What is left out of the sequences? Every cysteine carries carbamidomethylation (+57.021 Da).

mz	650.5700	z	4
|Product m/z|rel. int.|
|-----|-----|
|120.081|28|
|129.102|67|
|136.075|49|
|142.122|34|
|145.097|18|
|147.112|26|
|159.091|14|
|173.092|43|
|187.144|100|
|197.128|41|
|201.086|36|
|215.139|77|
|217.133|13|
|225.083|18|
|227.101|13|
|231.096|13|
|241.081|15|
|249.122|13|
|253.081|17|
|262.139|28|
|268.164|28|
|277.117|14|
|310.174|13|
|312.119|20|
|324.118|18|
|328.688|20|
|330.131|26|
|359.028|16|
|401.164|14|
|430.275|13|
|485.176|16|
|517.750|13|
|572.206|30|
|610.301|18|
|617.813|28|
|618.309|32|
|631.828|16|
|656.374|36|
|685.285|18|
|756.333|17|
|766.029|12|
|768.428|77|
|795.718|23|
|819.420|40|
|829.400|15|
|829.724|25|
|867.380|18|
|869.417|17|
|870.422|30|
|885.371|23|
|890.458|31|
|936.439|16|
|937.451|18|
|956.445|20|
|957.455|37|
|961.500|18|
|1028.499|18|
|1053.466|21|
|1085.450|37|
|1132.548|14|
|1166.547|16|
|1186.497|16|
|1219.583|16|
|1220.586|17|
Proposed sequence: ITAEEAISHEWISGNAASDKNIKD - probable
Modifications: none
Molecular formula: C111H175N31O41
Precursor mass error: -2.0 ppm
Matched intensity: 35%
From protein: CaM kinase-like vesicle-associated protein (CAMKV, Q8NCB2)
Protein's organism: Homo sapiens
Measured neutral mass: 2598.251 Da
Residues the ladder does not order: A3-E5, A6-I7, S8-I12, G14-N15, S18-I22, K23-D24
Peaks accounted for: a2 at 187.144; b2 at 215.139; b2-H2O at 197.128; y7 at 819.420; y8 at 890.458; b3-H2O at 268.164; y2 at 262.139; internal AEE at 330.131; y22+++ at 795.718; internal AEE-H2O at 312.119; y19++ at 1028.499; y12++ at 610.301; y9 at 961.500; y12 iso1 at 1220.586; y12 at 1219.583; y17++ at 936.439; y23+++ at 829.400; internal AEEA at 401.164; y11 at 1132.548; imm(W) at 159.091

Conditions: Sample origin: Homo sapiens. Spectra were acquired by HCD fragmentation.